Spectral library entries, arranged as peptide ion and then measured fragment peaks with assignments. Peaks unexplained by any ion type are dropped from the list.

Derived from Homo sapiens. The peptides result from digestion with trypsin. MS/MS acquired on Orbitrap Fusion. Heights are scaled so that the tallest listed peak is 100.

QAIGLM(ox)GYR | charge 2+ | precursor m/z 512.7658
- mass=712.342;height=100 y6+
- mass=648.344;height=54 y6-CH4SO+
- mass=825.428;height=51 y7+
- mass=761.430;height=44 y7-CH4SO+
- mass=1024.516;height=39 prec+
- mass=542.238;height=36 y4+
- mass=395.203;height=20 y3+
- mass=136.075;height=19 imm(Y)
- mass=353.180;height=14 b4-NH3+
- mass=182.092;height=13 b2-H2O+
- mass=478.237;height=13 y4-CH4SO+
- mass=175.118;height=13 y1+
- mass=655.318;height=11 y5+
- mass=413.217;height=10 y7++
- mass=200.102;height=9 b2+
- mass=338.183;height=8 y2+
- mass=296.158;height=7 b3-NH3+
- mass=313.184;height=6 b3+
- mass=808.395;height=6 y7-NH3+
Estimated confidence: secure, 99%